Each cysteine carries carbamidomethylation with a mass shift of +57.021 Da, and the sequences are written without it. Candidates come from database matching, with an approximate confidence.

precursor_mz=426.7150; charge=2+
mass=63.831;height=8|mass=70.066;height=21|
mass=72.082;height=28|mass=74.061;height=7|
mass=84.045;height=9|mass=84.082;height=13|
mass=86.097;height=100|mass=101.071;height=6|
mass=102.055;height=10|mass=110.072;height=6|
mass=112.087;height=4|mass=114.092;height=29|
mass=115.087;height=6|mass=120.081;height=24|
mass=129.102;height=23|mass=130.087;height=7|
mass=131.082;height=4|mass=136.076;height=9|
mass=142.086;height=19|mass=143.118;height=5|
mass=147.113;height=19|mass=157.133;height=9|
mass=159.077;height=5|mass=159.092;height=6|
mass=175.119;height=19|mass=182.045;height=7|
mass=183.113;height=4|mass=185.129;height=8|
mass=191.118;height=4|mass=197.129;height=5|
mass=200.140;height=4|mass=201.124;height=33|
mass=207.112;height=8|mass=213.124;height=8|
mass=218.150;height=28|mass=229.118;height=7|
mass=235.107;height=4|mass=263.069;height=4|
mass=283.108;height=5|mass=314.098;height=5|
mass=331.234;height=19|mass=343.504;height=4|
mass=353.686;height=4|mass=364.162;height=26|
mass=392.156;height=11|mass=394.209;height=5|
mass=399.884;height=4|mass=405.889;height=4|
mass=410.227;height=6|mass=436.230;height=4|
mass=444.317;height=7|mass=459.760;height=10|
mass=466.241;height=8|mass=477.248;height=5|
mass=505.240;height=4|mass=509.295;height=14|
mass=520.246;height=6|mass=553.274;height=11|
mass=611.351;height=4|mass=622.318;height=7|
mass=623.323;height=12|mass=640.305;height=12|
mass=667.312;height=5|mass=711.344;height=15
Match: (ac)-VASSGFSR
ID confidence: 0.99
Alternative assignments: nothing close
Formula: C36H57N11O13; Theoretical neutral mass: 851.4137 Da; Share of listed intensity explained: 25%; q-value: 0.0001; Residues whose order the peaks leave open: G5-S7
Peak labels: 72.082 imm V | 112.087 imm R-NH3 | 114.092 a1 | 120.081 imm F | 142.086 b1 | 175.119 y1 | 185.129 a2 | 213.124 b2 | 466.241 y4 | 553.274 y5 | 640.305 y6 | 711.344 y7

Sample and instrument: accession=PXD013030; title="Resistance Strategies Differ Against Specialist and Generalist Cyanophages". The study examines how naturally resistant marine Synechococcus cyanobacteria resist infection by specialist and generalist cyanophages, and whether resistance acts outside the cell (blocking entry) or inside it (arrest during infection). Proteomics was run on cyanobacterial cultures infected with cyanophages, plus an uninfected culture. Recorded for this sample: organism: Synechococcus; treatment: cyanophage infection. Digestion: trypsin. Setup: Q Exactive, HCD.